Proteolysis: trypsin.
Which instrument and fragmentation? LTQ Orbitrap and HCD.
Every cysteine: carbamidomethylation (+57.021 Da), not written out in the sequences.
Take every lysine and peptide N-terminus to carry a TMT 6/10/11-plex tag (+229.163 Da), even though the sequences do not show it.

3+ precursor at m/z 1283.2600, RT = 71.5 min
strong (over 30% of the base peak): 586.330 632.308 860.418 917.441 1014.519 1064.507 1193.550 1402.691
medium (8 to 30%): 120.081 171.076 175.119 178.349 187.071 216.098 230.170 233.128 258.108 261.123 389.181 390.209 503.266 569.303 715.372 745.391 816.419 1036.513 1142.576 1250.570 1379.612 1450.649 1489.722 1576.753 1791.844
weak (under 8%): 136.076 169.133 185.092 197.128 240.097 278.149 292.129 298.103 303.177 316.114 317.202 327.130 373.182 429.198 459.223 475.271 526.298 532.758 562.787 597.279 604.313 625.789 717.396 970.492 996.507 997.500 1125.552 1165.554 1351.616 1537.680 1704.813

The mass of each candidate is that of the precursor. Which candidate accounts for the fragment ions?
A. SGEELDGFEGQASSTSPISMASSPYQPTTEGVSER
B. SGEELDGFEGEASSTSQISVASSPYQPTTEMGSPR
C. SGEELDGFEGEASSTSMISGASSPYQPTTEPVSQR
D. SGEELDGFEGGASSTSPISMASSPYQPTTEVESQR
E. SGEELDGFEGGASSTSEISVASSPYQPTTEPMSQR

Option: C; peptide: SGEELDGFEGEASSTSMISGASSPYQPTTEPVSQR. Matched ions (b and y): 10 for A, 14 for B, 25 for C, 12 for D and 12 for E.

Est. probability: 99%
Peak labels: 175.119 y1; 303.177 y2; 390.209 y3; 586.330 y5; 715.372 y6; 816.419 y7; 1014.519 y9; 1142.576 y10; 1402.691 y12; 1489.722 y13; 1576.753 y14; 1704.813 y16; 1791.844 y17; 317.202 b1; 503.266 b3; 632.308 b4; 745.391 b5; 860.418 b6; 917.441 b7; 1064.507 b8; 1193.550 b9; 1250.570 b10; 1379.612 b11; 1450.649 b12; 1537.680 b13; 373.182 y3-17; 569.303 y5-17; 996.507 y9-18; 997.500 y9-17; 1125.552 y10-17; 562.787 y10-18(2+); 475.271 a3; 604.313 a4; 717.396 a5; 1036.513 a8; 1165.554 a9; 1351.616 a11; 169.133 int. PV-28; 185.092 int. SP; 187.071 int. GE; 197.128 int. PV; 216.098 int. SQ; 233.128 int. PY-28; 240.097 int. GEA-18; 258.108 int. GEA; 261.123 int. PY; 292.129 int. YQ; 298.103 int. GEE-18; 316.114 int. GEE; 389.181 int. PYQ; 429.198 int. GEEL; 120.081 imm F; 136.076 imm Y; 230.170 whole tag